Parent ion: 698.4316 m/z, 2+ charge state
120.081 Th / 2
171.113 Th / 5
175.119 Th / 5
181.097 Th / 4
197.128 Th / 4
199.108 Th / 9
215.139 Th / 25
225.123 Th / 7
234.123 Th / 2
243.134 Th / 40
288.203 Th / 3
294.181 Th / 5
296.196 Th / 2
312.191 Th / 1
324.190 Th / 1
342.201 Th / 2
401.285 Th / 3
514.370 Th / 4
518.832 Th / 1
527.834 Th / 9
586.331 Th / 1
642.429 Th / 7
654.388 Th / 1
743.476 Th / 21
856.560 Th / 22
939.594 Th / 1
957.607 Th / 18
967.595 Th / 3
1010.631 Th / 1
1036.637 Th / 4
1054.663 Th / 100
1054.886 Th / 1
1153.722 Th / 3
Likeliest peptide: ELVPTLTQLIIR - 99%
Theoretical neutral mass: 1394.8497 Da | Intensity explained: 94% | Bonds covered: 10 of 11 | Species: Sordaria macrospora | Residues the ladder does not order: E1-L2
Explained peaks: 171.113 is internal-PT-CO | 175.119 is y1 | 181.097 is internal-PT-H2O | 197.128 is internal-VP | 199.108 is internal-PT | 215.139 is a2 | 225.123 is b2-H2O | 243.134 is b2 | 288.203 is y2 | 294.181 is internal-PTL-H2O | 312.191 is internal-PTL | 324.190 is b3-H2O | 342.201 is b3 | 401.285 is y3 | 514.370 is y4 | 518.832 is y9-H2O++ | 527.834 is y9++ | 642.429 is y5 | 743.476 is y6 | 856.560 is y7 | 939.594 is y8-H2O | 957.607 is y8 | 1054.663 is y9 | 1153.722 is y10

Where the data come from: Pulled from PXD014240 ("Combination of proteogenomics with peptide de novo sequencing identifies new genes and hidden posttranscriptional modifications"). Origin (species): Sordaria macrospora. Experimental condition: strain: R19027 (wild type); genotype: wild type; genome: PRJNA391581; material: mycelium; time: 7 days; medium: BMM liquid medium; method: trypsin digestion, pH 8. The proteins had been digested by trypsin.